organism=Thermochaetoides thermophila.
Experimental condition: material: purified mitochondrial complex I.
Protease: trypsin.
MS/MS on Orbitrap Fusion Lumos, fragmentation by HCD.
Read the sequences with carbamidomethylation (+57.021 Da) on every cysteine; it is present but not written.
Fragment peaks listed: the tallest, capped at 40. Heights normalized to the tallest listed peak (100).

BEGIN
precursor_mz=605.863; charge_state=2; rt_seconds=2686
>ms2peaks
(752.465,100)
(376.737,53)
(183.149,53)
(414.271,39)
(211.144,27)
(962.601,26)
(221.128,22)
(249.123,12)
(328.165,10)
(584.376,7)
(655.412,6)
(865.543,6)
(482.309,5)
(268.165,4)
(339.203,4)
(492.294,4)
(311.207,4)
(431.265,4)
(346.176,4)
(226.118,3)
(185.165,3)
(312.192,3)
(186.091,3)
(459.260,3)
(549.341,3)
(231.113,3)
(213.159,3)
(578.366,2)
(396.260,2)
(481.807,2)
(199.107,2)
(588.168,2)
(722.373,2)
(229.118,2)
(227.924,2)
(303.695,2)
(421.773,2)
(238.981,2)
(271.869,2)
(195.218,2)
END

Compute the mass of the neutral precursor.
1209.711 Da [(m/z − 1.00728) × 2].

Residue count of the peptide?
The peptide has 12 residues.

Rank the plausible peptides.
1. FTPLPAGLPGLK - near certain, 99%

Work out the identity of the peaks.
414.271: y4, 584.376: y6, 655.412: y7, 752.465: y8, 376.737: y8++, 865.543: y9, 962.601: y10, 481.807: y10++, 249.123: b2, 346.176: b3, 459.260: b4, 396.260: y4-H2O, 231.113: b2-H2O, 328.165: b3-H2O, 221.128: a2, 431.265: a4, 183.149: PL-CO internal, 199.107: TP internal, 211.144: PL internal, 226.118: PAG internal, 268.165: GLP internal, 312.192: TPL internal, 339.203: LPAG internal, 549.341: PLPAGL internal

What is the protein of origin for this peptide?
Nonribosomal peptide synthase-like protein (CTHT_0021160, G0S8B6, Chaetomium thermophilum), residues 3496 to 3507.

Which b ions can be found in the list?
b2, b3 and b4.

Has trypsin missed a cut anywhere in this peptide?
The peptide contains none.

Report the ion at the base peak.
m/z 752.465 = y8; the last 8 residues (PAGLPGLK), charge 1+.